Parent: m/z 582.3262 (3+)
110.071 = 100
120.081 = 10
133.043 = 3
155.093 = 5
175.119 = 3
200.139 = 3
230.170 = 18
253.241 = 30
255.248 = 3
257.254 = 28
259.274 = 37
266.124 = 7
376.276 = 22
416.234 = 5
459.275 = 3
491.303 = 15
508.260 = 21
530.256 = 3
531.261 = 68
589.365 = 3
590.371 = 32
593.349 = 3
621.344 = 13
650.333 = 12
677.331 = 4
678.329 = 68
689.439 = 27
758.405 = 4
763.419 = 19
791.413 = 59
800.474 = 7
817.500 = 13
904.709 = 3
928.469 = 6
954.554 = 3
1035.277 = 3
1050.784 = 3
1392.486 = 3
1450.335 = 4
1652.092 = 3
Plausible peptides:
1. [+229.1629]-ADDFIHQVVDK[+229.1629] (99%)
PTMs: a TMT 6/10/11-plex tag on the N-terminus and a TMT 6/10/11-plex tag on K11
Precursor mass error: +0.4 ppm
Share of listed intensity explained: 73%
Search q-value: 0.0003
Protein: Sulfotransferase domain-containing protein (MGAL_10B054120, A0A8B6HGU1)
Position in protein: 242-252
Organism: Mytilus galloprovincialis
Residues the ladder does not order: A1-D2
What each peak is: 376.276 y(1) +K[+229.1629], 491.303 y(2) +D, 590.371 y(3) +V, 689.439 y(4) +V, 817.500 y(5) +Q, 954.554 y(6) +H, 416.234 b(2) +[+229.1629]-AD, 531.261 b(3) +D, 678.329 b(4) +F, 791.413 b(5) +I, 928.469 b(6) +H, 800.474 y(5)-NH3, 650.333 a(4), 763.419 a(5), 266.124 HQ internal, 110.071 H immonium, 120.081 F immonium, 230.170 cleaved tag

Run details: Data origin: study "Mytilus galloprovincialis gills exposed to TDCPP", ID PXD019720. Taxon: Mytilus galloprovincialis. Conditions of this sample: run type: fraction series; material: gills; mixed conditions: control, solvent control (acetone) and TDCPP 10 µg/L at 7 and 28 days; extract: high pH reversed-phase peptide fraction; fraction: fraction 4. Digestion was done with trypsin. Run on LTQ Orbitrap Elite.